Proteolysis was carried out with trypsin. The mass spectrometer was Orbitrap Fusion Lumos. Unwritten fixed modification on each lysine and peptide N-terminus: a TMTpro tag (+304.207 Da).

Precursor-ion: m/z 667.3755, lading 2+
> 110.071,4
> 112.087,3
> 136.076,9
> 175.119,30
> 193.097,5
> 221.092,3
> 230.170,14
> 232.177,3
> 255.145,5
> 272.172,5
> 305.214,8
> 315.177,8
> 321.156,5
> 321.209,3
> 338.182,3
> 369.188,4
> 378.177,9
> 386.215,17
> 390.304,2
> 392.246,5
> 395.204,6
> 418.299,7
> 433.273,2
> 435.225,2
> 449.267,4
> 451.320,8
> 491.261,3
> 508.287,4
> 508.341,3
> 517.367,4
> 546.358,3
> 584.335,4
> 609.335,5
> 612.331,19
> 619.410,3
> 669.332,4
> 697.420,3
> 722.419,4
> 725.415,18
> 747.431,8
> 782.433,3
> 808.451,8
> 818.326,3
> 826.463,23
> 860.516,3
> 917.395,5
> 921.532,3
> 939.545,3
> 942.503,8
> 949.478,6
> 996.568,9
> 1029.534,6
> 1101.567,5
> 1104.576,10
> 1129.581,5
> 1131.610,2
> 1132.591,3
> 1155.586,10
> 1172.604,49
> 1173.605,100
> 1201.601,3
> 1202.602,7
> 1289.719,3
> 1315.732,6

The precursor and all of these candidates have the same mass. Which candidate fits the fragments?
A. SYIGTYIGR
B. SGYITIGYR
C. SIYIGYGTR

B, peptide SGYITIGYR. Compare the matched b and y ions: 7 for A, 14 for B and 3 for C.

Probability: 0.99
Fragment assignments: 175.119 is y1, 826.463 is b5, 612.331 is b3, 725.415 is b4, 996.568 is b7, 378.177 is y3-NH3, 136.076 is immonium Y, 305.214 is whole tag, 942.503 is y8, 808.451 is b5-H2O, 395.204 is y3, 392.246 is b1, 321.156 is y2-NH3, 609.335 is y5, 449.267 is b2, 508.287 is y4, 584.335 is a3, 722.419 is y6, 697.420 is a4, 491.261 is y4-NH3, 921.532 is b6-H2O, 939.545 is b6, 112.087 is immonium R-NH3, 338.182 is y2, 435.225 is GYIT internal